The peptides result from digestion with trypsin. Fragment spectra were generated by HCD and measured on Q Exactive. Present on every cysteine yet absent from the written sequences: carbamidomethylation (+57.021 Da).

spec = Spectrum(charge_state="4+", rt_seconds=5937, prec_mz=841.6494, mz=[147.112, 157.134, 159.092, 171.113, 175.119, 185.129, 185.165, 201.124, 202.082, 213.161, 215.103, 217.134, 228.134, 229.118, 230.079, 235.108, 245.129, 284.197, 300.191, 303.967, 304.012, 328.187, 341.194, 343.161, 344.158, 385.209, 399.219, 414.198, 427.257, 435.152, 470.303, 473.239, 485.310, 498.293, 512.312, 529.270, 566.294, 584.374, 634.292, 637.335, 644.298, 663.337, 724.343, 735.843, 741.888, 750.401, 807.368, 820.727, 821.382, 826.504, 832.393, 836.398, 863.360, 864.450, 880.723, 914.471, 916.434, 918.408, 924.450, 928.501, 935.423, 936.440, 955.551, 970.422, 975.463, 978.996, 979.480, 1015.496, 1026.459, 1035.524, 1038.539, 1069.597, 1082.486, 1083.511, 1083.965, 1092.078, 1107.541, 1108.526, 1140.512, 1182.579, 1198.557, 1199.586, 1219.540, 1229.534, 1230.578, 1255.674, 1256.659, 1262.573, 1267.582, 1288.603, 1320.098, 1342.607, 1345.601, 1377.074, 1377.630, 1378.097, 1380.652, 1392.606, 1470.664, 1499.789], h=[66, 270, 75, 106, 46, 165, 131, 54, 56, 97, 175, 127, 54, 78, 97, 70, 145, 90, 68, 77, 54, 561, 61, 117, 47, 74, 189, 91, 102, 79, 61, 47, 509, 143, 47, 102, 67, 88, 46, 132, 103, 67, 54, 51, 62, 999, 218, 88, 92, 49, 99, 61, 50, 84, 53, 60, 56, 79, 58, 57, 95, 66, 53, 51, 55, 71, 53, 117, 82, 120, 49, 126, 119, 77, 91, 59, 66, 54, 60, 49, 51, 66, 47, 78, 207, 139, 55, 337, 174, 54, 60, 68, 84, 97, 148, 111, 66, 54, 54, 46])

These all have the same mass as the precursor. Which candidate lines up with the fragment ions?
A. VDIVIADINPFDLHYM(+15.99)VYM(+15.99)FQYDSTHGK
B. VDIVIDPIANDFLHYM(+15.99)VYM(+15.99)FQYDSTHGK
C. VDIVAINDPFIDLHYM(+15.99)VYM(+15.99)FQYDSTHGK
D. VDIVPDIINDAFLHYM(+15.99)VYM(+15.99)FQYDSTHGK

Answer: C
A count of matched b and y ions gives 15 for A, 13 for B, 19 for C and 13 for D.

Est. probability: 99%
Peak annotations:
328.187	b3
1262.573	y20++
807.368	y7
1230.578	y20-CH4SO++
215.103	b2
498.293	b5
1082.486	y9
343.161	internal IND
644.298	y6
529.270	y5
427.257	b4
935.423	y8
1083.965	y17++
414.198	internal AIND
284.197	internal IVA
1026.459	y16++
918.408	y22+++
1229.534	y10
300.191	a3
147.112	y1
341.194	y3
1320.098	y21++
1140.512	y18++
1392.606	y11
473.239	internal DPFI
Further peaks fit a co-eluting peptide: ALPFWNEEIVPQIK (2+, m/z 842.46): b2 185.129, y4 485.310, y5 584.374, y7 826.504, y8 955.551, y9 1069.597, y10 1255.674, y12 1499.789